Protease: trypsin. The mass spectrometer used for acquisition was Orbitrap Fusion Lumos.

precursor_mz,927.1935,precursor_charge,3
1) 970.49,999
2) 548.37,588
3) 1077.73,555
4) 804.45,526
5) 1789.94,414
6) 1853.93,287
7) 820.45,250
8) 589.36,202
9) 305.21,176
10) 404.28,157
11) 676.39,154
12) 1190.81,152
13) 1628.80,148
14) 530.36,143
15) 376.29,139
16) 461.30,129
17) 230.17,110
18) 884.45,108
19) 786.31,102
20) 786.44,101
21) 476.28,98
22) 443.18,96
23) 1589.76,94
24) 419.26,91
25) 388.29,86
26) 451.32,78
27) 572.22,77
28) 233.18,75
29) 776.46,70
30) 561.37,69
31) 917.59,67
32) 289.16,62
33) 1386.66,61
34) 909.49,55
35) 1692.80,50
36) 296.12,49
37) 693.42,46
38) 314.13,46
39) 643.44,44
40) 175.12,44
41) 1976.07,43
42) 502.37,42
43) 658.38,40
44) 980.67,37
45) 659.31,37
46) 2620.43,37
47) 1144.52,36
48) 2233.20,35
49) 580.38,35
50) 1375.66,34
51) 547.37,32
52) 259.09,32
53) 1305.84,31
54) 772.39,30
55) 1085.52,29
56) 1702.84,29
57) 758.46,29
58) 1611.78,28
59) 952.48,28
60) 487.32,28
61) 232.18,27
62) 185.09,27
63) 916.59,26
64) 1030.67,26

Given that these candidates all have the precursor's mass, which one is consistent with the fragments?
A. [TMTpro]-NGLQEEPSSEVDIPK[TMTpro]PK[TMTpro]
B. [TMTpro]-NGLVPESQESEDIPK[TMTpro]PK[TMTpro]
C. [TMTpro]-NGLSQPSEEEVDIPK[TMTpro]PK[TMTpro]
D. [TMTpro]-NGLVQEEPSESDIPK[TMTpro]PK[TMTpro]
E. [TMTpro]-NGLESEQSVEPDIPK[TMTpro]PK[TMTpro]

C, which is [TMTpro]-NGLSQPSEEEVDIPK[TMTpro]PK[TMTpro].

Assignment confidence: very high
Peak identities: internal PSE-H2O 296.12 | tag ion 305.21 | internal PSE 314.13 | b1 419.26 | internal PSEE 443.18 | y1 451.32 | b2 476.28 | y2-H2O 530.36 | y2 548.37 | a3 561.37 | internal PSEEE 572.22 | b3 589.36 | internal IPK[TMTpro] 643.44 | b4-H2O 658.38 | b4 676.39 | a5 776.46 | b5-H2O 786.44 | b5 804.45 | y3 980.67 | y4 1077.73 | y5 1190.81 | y6 1305.84 | b10 1375.66 | b12 1589.76 | b13 1702.84